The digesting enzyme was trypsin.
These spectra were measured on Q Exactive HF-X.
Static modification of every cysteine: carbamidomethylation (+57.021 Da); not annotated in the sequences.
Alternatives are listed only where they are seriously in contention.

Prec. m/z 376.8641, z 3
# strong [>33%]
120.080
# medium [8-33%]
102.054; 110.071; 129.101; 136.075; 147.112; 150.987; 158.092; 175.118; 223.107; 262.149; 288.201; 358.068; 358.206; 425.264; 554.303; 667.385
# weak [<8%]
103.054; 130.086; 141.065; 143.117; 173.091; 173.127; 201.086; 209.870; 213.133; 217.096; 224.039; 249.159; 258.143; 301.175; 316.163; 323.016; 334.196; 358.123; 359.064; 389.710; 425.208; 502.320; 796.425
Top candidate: FNAELEHIR
Estimated probability: 99%
Alternative assignments: none close
Mods: none
Formula: C50H77N15O15
Precursor error: -1.7 ppm
Intensity explained: 50%
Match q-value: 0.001
Observed mass: 1127.570 Da
Order not fixed by the main ion series: F1-A3
Marked peaks:
ion	m/z
immonium E	102.05
immonium H	110.07
immonium F	120.08
y1-NH3	158.09
int. AE-CO	173.09
y1	175.12
int. AE	201.09
y3++	213.13
y2	288.20
y5++	334.20
y6-H2O++	389.71
y3	425.26
y4	554.30
y5	667.39
y6	796.43